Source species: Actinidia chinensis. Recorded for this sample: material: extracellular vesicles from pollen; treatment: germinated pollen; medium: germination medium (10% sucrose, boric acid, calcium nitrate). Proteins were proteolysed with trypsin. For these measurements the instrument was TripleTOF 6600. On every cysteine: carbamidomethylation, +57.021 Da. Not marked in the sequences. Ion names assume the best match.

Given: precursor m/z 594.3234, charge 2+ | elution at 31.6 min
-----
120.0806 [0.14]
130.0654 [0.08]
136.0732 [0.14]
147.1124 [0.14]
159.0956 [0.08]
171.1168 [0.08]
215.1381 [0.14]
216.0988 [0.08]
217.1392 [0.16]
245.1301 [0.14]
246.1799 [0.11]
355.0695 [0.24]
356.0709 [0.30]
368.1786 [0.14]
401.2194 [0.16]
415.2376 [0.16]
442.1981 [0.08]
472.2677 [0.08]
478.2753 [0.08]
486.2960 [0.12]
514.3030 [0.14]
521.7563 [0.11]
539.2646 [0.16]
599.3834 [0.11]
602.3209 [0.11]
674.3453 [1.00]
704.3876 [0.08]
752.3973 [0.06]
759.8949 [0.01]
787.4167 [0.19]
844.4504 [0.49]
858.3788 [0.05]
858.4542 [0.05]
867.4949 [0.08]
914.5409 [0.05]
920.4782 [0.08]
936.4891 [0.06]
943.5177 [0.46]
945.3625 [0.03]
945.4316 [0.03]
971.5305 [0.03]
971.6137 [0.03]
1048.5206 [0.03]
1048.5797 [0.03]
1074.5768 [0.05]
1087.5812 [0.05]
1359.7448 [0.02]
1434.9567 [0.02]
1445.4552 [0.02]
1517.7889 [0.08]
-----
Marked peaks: 674.3453 -> y6; 787.4167 -> y7; 844.4504 -> y8; 943.5177 -> y9; 472.2677 -> y9++; 245.1301 -> b2; 401.2194 -> b4; 514.3030 -> b5; 217.1392 -> a2
Match: IMVGLPSVESR
Match confidence: 0.99
PTMs: none
Calculated mass: 1186.6380 Da
Precursor error: -4.8 ppm
Intensity explained: 44%
Bonds covered: 4 of 10
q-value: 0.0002
From protein: Spastin like (CEY00_Acc02651, A0A2R6RQP9)
Precursor neutral mass: 1186.632 Da